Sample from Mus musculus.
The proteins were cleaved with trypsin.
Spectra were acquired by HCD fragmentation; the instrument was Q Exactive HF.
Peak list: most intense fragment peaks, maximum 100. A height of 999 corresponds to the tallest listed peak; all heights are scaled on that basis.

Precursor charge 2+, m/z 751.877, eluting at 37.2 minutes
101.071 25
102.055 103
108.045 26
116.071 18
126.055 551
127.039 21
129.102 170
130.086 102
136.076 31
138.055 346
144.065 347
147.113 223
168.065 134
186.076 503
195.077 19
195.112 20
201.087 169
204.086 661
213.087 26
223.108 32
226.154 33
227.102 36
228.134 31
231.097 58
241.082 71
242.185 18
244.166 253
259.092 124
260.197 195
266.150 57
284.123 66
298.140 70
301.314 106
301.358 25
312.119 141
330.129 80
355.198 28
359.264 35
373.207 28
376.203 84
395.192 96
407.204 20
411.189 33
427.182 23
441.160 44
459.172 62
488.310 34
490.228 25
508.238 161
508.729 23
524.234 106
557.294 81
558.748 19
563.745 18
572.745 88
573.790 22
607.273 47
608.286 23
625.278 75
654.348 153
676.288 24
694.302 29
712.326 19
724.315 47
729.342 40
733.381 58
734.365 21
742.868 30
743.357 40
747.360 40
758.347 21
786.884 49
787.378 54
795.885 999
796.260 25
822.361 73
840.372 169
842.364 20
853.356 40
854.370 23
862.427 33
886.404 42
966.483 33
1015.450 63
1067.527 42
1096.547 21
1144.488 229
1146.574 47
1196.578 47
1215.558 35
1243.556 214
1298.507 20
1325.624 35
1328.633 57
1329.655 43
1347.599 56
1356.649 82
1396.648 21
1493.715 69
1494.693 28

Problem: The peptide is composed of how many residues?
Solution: It has 12 residues.

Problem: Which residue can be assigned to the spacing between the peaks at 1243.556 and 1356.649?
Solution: The spacing of 113.093 matches leucine or isoleucine (L/I), whose residue mass is 113.084.

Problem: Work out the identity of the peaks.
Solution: Q immonium (101.07) | E immonium (102.06) | y1-18 (129.10) | y1-17 (130.09) | Y immonium (136.08) | y1 (147.11) | a2 (223.11) | y2-18 (242.19) | y2 (260.20) | y3 (359.26) | y6^2 (373.21) | b3 (407.20) | y4 (488.31) | b9-18^2 (563.75) | b9^2 (572.75) | precursor-18^2 (742.87) | precursor-17^2 (743.36) | b6 (758.35) | b7 (886.40) | b8 (1015.45) | y9 (1096.55) | b9 (1144.49) | a10 (1215.56) | b10 (1243.56) | b11 (1356.65)

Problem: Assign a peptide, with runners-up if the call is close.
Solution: SYRTSYQEEVIK (confidence 0.99)

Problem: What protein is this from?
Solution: Adenylate cyclase type 9 (Adcy9, P51830), residues 762 to 773.

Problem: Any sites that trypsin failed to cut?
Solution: missed=1; after R3.

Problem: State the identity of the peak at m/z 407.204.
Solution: m/z 407.204, ion b3, the first 3 residues (SYR), charge 1+.